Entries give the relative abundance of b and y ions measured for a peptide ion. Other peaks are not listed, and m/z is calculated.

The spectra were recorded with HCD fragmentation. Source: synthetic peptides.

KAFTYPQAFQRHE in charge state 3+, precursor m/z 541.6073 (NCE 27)
148.060,116 y1
200.139,120 b2
285.119,62 y2
285.143,14 y4++
347.208,58 b3
354.689,50 b6++
358.677,169 y5++
394.196,129 y6++
418.719,128 b7++
441.220,132 y3
448.255,69 b4
454.237,83 b8++
458.225,13 y7++
506.752,824 y8++
569.279,320 y4
588.283,268 y9++
611.319,477 b5
638.807,280 y10++
669.851,66 b11++
708.372,78 b6
712.341,797 y11++
716.347,433 y5
738.381,103 b12++
747.860,999 y12++
787.385,440 y6
836.430,92 b7
907.467,89 b8
915.443,73 y7
1012.496,253 y8
1054.536,14 b9
1175.559,22 y9
1276.607,11 y10

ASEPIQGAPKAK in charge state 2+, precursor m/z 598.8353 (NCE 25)
147.113,26 y1
159.076,40 b2
218.150,29 y2
288.119,42 b3
346.245,6 y3
350.211,9 y7++
385.172,25 b4
406.753,12 y8++
443.298,116 y4
455.279,999 y9++
498.256,37 b5
514.335,23 y5
519.801,153 y10++
525.783,3 b11++
563.317,62 y11++
571.356,200 y6
626.314,38 b6
683.336,8 b7
699.415,132 y7
754.373,37 b8
812.499,34 y8
851.426,2 b9
909.552,290 y9
979.521,6 b10
1038.594,15 y10
1050.558,17 b11
1125.626,2 y11

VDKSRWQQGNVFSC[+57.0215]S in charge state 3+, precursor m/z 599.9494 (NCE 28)
106.050,147 y1
215.103,17 b2
266.081,290 y2
353.113,81 y3
450.738,12 b7++
500.181,18 y4
586.331,21 b5
600.299,999 b10++
649.834,622 b11++
723.368,216 b12++
766.884,165 b13++
772.410,18 b6
792.373,28 y13++
846.899,35 b14++
900.469,35 b7
1199.592,15 b10

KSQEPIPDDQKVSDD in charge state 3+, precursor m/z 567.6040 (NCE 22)
134.045,40 y1
285.648,69 b5++
336.104,12 y3
342.190,32 b6++
473.235,72 b4
509.720,999 y9++
563.267,15 y5
570.288,146 b5
683.372,488 b6
784.384,64 b14++
806.353,47 y7
895.452,16 b8
921.380,41 y8
1018.432,200 y9

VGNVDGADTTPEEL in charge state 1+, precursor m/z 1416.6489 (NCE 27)
271.140,50 b3
370.208,55 b4
485.235,141 b5
487.240,751 y4
588.288,162 y5
613.294,135 b7
728.321,350 b8
804.362,60 y7
829.369,244 b9
930.416,999 b10
932.421,80 y9
1047.448,87 y10
1156.512,88 b12
1285.554,222 b13

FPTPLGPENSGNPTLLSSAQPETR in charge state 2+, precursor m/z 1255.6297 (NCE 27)
175.119,62 y1
245.128,59 b2
276.167,73 y2
346.176,82 b3
502.262,371 y4
556.313,148 b5
613.334,99 b6
630.321,120 y5
701.358,47 y6
788.390,120 y7
839.430,58 b8
875.422,240 y8
949.466,91 y18++
977.977,116 y19++
988.506,210 y9
1083.045,999 y21++
1101.590,56 y10
1133.569,209 y22++
1182.095,98 y23++
1211.569,182 b12
1299.690,325 y12
1413.733,72 y13
1470.755,73 y14
1522.754,60 b15
1671.830,53 y16
1897.925,115 y18
1954.947,93 y19

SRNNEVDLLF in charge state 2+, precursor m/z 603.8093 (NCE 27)
166.086,230 y1
244.140,4 b2
279.170,190 y2
301.138,11 b5++
350.672,17 b6++
358.183,4 b3
392.254,3 y3
408.186,192 b7++
464.728,196 b8++
472.226,14 b4
507.281,20 y4
521.270,33 b9++
601.269,78 b5
700.337,77 b6
815.364,525 b7
928.448,999 b8
1041.532,272 b9

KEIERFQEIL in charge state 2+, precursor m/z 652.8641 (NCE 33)
132.102,146 y1
245.186,106 y2
258.145,79 b2
371.229,35 b3
402.224,41 b6++
466.253,158 b7++
500.271,24 b4
530.775,999 b8++
587.317,399 b9++
656.373,94 b5
805.457,130 y6
931.500,186 b7
934.499,270 y7
1047.583,743 y8
1060.542,845 b8
1173.626,91 b9
1176.626,740 y9

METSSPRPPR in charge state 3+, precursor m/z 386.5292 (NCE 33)
175.119,227 y1
261.090,67 b2
272.172,66 y2
311.693,81 y5++
355.209,71 y6++
369.224,146 y3
398.725,152 y7++
449.249,999 y8++
513.770,846 y9++
622.378,22 y5
796.442,17 y7

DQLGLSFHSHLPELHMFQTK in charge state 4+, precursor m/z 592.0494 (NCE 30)
147.113,67 y1
244.093,992 b2
248.160,51 y2
357.177,89 b3
396.197,212 y6++
452.739,205 y7++
523.287,51 y4
535.605,81 y13+++
565.787,425 y9++
613.638,257 y15+++
614.314,78 b6
651.333,166 y16+++
654.328,248 y5
670.340,999 y17+++
708.035,648 y18+++
734.374,67 y12++
802.904,86 y13++
876.438,77 y14++
904.471,60 y7
919.954,199 y15++
1130.566,330 y9

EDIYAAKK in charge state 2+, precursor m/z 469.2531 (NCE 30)
147.113,327 y1
245.077,376 b2
275.208,190 y2
290.676,70 y5++
346.245,268 y3
347.218,97 y6++
358.161,75 b3
404.732,57 y7++
417.282,679 y4
580.345,999 y5
592.261,12 b5
693.429,264 y6
791.393,107 b7
808.456,95 y7

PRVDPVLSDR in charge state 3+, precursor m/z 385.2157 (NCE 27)
175.119,160 y1
177.118,1 b3++
189.093,4 y3++
234.632,328 b4++
245.635,26 y4++
254.161,35 b2
283.158,167 b5++
290.146,33 y2
332.692,5 b6++
343.695,16 y6++
353.230,21 b3
377.178,424 y3
468.257,476 b4
490.262,999 y4
490.264,999 b9++
565.309,571 b5
589.330,47 y5
664.378,229 b6
686.383,39 y6
777.462,4 b7

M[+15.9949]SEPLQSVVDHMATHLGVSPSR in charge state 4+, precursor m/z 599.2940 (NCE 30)
175.119,178 y1
235.075,436 b2
364.117,364 b3
446.236,157 y4
502.921,47 y14+++
564.954,189 y16+++
578.301,90 y11++
602.326,847 y6
607.641,72 y17+++
645.335,96 y18+++
646.830,328 y12++
677.686,999 y19+++
704.344,240 y13++
753.878,485 y14++
803.412,88 y15++
846.928,498 y16++
910.957,277 y17++
967.499,79 y18++

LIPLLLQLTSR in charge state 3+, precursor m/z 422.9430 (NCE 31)
175.119,413 y1
227.175,406 b2
324.228,973 b3
363.199,868 y3
437.312,437 b4
476.283,999 y4
604.341,416 y5
717.425,473 y6
830.509,523 y7
943.594,183 y8